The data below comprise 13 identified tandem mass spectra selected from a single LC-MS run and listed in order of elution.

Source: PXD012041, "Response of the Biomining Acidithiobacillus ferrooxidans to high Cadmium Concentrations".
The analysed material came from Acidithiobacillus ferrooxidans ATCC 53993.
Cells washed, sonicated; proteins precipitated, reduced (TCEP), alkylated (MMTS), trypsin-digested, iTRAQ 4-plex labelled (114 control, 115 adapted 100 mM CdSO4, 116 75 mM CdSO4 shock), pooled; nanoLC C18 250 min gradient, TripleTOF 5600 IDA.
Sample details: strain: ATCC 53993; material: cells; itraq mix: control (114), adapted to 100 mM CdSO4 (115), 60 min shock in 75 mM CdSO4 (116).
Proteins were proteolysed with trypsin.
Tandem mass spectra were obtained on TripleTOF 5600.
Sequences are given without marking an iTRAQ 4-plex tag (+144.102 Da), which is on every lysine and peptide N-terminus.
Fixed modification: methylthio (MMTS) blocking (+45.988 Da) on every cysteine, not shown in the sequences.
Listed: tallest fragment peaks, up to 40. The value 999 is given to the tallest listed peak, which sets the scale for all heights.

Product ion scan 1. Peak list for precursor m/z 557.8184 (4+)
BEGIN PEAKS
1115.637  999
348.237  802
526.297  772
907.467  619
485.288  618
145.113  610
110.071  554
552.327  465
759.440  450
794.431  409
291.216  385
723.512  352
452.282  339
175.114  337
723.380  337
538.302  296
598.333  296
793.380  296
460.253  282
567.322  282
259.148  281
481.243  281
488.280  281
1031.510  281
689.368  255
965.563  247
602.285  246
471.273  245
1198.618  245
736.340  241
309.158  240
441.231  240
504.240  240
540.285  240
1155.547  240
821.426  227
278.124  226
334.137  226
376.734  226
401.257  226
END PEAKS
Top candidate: TKPHVNVGTIGHVDHGK - 0.90
PTMs: only the fixed ones | Intensity explained: 25% | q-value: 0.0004 | Taxon: Acidithiobacillus ferrooxidans | Stretches of unproven order: T1-H4, V7-D14
What each peak is: 110.071: Imm-H; 291.216: y1; 348.237: y2; 376.734: b4++; 485.288: y3; 552.327: b8-H2O++; 689.368: y12++; 965.563: b6

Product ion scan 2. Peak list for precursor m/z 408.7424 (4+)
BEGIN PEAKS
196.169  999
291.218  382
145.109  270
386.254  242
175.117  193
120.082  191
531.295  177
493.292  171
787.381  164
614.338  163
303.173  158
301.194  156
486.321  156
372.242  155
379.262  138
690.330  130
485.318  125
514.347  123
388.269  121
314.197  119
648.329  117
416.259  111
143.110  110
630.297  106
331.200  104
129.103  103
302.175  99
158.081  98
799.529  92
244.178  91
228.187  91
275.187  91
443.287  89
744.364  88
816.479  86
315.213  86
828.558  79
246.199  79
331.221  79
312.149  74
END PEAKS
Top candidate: VAAVKAPGFGDRR - 0.99
PTMs: only the fixed ones | Intensity explained: 36% | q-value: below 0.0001 | Taxon: Acidithiobacillus ferrooxidans | Stretches of unproven order: P7-D11
What each peak is: 120.082: Imm-F; 145.109: cleaved tag; 175.117: y1; 244.178: b1; 314.197: y2-NH3; 315.213: b2; 331.221: y2; 379.262: b5++; 386.254: b3; 485.318: b4; 514.347: internal AAVK; 630.297: internal PGFGDR; 690.330: y6-NH3; 787.381: y7-NH3; 816.479: p++; 828.558: b6

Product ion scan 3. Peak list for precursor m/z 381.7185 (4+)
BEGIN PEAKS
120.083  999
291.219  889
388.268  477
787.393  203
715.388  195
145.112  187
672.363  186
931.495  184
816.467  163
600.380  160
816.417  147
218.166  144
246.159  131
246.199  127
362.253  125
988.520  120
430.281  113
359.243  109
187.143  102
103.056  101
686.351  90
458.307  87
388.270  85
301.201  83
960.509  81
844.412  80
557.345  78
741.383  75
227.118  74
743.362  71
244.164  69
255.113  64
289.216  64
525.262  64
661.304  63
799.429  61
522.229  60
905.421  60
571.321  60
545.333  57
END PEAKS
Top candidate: FDDRVTGNLAK - 0.90
PTMs: only the fixed ones | Intensity explained: 36% | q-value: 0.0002 | Taxon: Acidithiobacillus ferrooxidans | Stretches of unproven order: F1-D3, R4-N8
What each peak is: 120.083: Imm-F; 291.219: y1; 362.253: y2; 458.307: y3-NH3; 522.229: b3; 525.262: b8++; 661.304: b4-NH3

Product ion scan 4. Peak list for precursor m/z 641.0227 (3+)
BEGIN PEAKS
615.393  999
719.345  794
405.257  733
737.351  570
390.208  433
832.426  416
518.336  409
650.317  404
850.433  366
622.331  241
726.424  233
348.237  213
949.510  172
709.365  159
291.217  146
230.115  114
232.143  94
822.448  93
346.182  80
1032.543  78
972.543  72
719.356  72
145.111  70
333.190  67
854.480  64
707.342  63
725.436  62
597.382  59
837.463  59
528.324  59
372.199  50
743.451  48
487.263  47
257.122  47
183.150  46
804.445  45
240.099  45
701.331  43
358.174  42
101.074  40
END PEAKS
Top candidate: STGPYSLVTQQPLGGK - 0.99
PTMs: only the fixed ones | Intensity explained: 91% | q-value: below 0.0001 | Taxon: Acidithiobacillus ferrooxidans | Stretches of unproven order: T9-Q10
What each peak is: 145.111: cleaved tag; 230.115: internal TQ; 232.143: b1; 257.122: internal QQ; 291.217: y1; 333.190: b2; 348.237: y2; 358.174: internal TQQ; 372.199: b3-H2O; 390.208: b3; 405.257: y3; 487.263: b4; 518.336: y4; 615.393: y5; 622.331: a5; 650.317: b5; 709.365: a6; 719.345: b6-H2O; 726.424: y6-NH3; 737.351: b6; 743.451: y6; 822.448: a7; 832.426: b7-H2O; 850.433: b7; 854.480: y7-NH3; 949.510: b8; 972.543: y8; 1032.543: b9-H2O

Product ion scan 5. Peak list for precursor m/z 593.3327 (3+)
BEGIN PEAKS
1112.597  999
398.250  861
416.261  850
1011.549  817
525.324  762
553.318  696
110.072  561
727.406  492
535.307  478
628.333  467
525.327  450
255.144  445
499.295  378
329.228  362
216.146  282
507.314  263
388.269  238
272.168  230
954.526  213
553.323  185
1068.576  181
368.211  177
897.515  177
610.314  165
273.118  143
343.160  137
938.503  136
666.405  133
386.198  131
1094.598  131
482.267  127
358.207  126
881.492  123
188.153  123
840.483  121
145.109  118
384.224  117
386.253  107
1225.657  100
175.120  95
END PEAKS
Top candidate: ALSHITGGGLVENLPR - 0.99
PTMs: only the fixed ones | Intensity explained: 83% | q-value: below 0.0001 | Taxon: Acidithiobacillus ferrooxidans | Stretches of unproven order: N13-L14
What each peak is: 110.072: Imm-H; 145.109: cleaved tag; 175.120: y1; 188.153: a1; 216.146: b1; 255.144: y2-NH3; 272.168: y2; 273.118: internal TGGG; 329.228: b2; 343.160: internal VEN; 384.224: b6++; 388.269: a3; 398.250: b3-H2O; 416.261: b3; 482.267: y4-NH3; 499.295: y4; 525.324: a4; 535.307: b4-H2O; 553.323: b4; 610.314: y5-H2O; 628.333: y5; 666.405: b5; 727.406: y6; 840.483: y7; 881.492: b8; 897.515: y8; 938.503: b9; 954.526: y9; 1011.549: y10; 1094.598: y11-H2O; 1112.597: y11; 1225.657: y12

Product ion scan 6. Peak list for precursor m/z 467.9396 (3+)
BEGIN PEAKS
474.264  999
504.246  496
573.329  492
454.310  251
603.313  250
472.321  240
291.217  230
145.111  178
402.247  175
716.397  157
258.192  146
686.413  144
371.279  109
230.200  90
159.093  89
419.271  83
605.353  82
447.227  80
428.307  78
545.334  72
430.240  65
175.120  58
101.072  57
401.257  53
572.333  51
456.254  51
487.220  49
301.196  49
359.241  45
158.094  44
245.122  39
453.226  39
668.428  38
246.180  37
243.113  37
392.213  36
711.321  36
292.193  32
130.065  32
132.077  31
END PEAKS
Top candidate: ITDVILVGGQSR - 0.99
PTMs: only the fixed ones | Intensity explained: 60% | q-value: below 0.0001 | Taxon: Acidithiobacillus ferrooxidans | Stretches of unproven order: G9-S11
What each peak is: 158.094: y1-NH3; 175.120: y1; 230.200: a1; 245.122: y2-NH3; 258.192: b1; 359.241: b2; 447.227: y4; 456.254: b3-H2O; 474.264: b3; 487.220: y5-NH3; 504.246: y5; 545.334: a4; 573.329: b4; 603.313: y6; 686.413: b5; 716.397: y7

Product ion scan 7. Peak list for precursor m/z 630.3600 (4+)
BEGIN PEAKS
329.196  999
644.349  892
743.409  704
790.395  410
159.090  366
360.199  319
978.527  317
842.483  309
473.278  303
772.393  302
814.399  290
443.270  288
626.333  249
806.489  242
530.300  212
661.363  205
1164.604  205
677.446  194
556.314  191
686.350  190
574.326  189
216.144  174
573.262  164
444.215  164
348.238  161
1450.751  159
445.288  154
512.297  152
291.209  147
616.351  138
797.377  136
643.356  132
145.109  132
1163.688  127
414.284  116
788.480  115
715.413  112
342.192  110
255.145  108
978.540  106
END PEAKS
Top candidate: AINSNVVIIGTQWGDEGKGK - 0.90
PTMs: only the fixed ones | Intensity explained: 51% | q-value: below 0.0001 | Taxon: Acidithiobacillus ferrooxidans | Stretches of unproven order: I2-N3, G10-Q12, G14-D15, G17-K18
What each peak is: 145.109: cleaved tag; 159.090: Imm-W; 216.144: b1; 291.209: y1; 348.238: y2; 443.270: b3; 512.297: b4-H2O; 530.300: b4; 616.351: a5; 626.333: b5-H2O; 644.349: b5; 677.446: y4; 715.413: a6; 743.409: b6; 788.480: y5-H2O; 806.489: y5; 842.483: b7; 978.540: y7; 1164.604: y8; 1450.751: y11

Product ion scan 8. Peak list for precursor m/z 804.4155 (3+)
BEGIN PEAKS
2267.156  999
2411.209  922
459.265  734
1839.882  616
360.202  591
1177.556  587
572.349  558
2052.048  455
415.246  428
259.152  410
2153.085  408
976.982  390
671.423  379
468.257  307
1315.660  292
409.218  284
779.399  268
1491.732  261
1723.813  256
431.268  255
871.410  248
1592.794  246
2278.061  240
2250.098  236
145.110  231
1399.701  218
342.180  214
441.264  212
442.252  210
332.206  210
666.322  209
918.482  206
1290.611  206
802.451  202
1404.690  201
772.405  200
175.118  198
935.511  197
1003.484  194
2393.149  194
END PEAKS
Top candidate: NTVIVMTSNLGSDRIQEFSR - 0.99
PTMs: only the fixed ones | Intensity explained: 65% | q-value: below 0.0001 | Taxon: Acidithiobacillus ferrooxidans | Stretches of unproven order: T7-D13, Q16-E17, F18-S19
What each peak is: 145.110: cleaved tag; 175.118: y1; 259.152: b1; 332.206: a2; 360.202: b2; 409.218: y3; 431.268: a3; 441.264: b3-H2O; 459.265: b3; 468.257: y7++; 572.349: b4; 666.322: y5; 671.423: b5; 779.399: y6; 802.451: b6; 918.482: y7-NH3; 935.511: y7; 976.982: y17++; 1177.556: y10-NH3; 1404.690: y12-NH3; 1491.732: y13-NH3; 1592.794: y14-NH3; 1723.813: y15-NH3; 1839.882: y16; 2052.048: y18; 2153.085: y19

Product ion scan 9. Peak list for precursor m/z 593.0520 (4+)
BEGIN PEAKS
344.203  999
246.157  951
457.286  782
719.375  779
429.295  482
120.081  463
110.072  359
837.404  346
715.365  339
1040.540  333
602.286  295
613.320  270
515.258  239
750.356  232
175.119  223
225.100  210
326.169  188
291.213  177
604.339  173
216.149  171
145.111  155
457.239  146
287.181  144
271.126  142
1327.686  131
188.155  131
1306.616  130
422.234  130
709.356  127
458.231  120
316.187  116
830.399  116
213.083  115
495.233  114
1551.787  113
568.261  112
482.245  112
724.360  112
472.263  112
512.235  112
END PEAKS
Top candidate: AAGLFDVSHMRPLDLSGPDAR - 0.99
PTMs: only the fixed ones | Intensity explained: 73% | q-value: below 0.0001 | Taxon: Acidithiobacillus ferrooxidans | Stretches of unproven order: F5-D6, S8-H9, M10-R11, P12-L13, P18-D19
What each peak is: 110.072: Imm-H; 120.081: Imm-F; 175.119: y1; 188.155: a1; 216.149: b1; 225.100: internal SH; 246.157: y2; 287.181: b2; 326.169: internal PLD; 344.203: b3; 429.295: a4; 457.286: b4; 458.231: y4; 515.258: y5; 602.286: y6; 715.365: y7; 719.375: b6; 724.360: y13-NH3++; 830.399: y8; 1040.540: y10; 1327.686: y12; 1551.787: y14

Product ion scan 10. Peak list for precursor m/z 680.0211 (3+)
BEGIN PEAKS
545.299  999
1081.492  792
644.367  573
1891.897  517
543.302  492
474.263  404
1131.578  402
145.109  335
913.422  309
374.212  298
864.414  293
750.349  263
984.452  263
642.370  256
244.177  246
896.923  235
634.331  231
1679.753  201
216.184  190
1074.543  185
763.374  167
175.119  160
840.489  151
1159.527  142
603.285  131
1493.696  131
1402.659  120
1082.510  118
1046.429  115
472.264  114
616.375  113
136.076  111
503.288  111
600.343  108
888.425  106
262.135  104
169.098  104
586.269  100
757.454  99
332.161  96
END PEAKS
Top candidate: VTEAVITVPAYFNDAQR - 0.99
PTMs: only the fixed ones | Intensity explained: 58% | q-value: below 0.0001 | Taxon: Acidithiobacillus ferrooxidans | Stretches of unproven order: T2-E3, T7-V8, N13-D14, A15-Q16
What each peak is: 136.076: Imm-Y; 145.109: cleaved tag; 169.098: internal PA; 175.119: y1; 216.184: a1; 244.177: b1; 332.161: internal PAY; 374.212: y3; 474.263: b3; 545.299: b4; 586.269: y5-NH3; 603.285: y5; 616.375: a5; 644.367: b5; 750.349: y6; 757.454: b6; 840.489: b7-H2O; 913.422: y7; 984.452: y8; 1081.492: y9

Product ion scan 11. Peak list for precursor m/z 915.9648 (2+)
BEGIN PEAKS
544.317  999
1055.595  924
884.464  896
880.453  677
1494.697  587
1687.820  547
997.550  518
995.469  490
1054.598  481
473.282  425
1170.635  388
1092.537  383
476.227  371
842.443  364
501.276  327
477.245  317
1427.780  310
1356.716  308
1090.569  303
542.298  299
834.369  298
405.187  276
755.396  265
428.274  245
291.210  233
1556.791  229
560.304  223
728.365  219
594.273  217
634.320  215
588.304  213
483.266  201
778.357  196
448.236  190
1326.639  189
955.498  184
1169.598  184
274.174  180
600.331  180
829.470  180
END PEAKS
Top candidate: MEAWDGPAGLVLNTGR - 0.90
PTMs: only the fixed ones | Intensity explained: 18% | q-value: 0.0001 | Stretches of unproven order: M1-E2, P7-A8, G9-V11, L12-R16
What each peak is: 405.187: b2; 448.236: a3; 476.227: b3; 542.298: y5-H2O; 560.304: y5; 829.470: y8; 834.369: b6; 1054.598: y11; 1169.598: y12

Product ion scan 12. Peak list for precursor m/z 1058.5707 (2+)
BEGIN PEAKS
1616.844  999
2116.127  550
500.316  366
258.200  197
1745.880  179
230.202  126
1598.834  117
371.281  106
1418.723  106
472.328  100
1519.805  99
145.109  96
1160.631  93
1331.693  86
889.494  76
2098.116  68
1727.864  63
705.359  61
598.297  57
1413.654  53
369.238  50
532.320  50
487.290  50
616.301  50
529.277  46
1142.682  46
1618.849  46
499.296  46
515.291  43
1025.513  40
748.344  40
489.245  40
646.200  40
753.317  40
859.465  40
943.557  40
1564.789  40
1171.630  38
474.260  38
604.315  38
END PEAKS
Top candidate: LIEPTSGNTGIALAMAASVR - 0.90
PTMs: only the fixed ones | Intensity explained: 60% | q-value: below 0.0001 | Taxon: Acidithiobacillus ferrooxidans | Stretches of unproven order: L1-I2, G7-N8, T9-I11, A12-L13, A14-R20
What each peak is: 145.109: cleaved tag; 230.202: a1; 371.281: b2; 472.328: a3; 500.316: b3; 705.359: y7; 889.494: y9; 1160.631: y12; 1331.693: y14; 1418.723: y15; 1519.805: y16; 1598.834: y17-H2O; 1616.844: y17; 1727.864: y18-H2O; 1745.880: y18

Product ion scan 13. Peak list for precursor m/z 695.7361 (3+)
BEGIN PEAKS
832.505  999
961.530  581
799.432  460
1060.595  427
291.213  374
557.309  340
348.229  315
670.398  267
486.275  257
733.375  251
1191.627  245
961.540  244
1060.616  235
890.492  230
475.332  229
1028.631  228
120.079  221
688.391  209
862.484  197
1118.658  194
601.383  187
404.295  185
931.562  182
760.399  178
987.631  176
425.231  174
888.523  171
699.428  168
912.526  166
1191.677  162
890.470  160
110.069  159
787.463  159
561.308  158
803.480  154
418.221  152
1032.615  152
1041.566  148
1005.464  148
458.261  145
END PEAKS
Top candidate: NVQALEIELQSQLALK - 0.99
PTMs: only the fixed ones | Intensity explained: 27% | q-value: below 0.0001 | Taxon: Homo sapiens | Stretches of unproven order: N1-Q3, Q10-L13
What each peak is: 291.213: y1; 404.295: y2; 475.332: y3; 486.275: b3; 557.309: b4; 670.398: b5; 799.432: b6; 912.526: b7; 931.562: y7; 1041.566: b8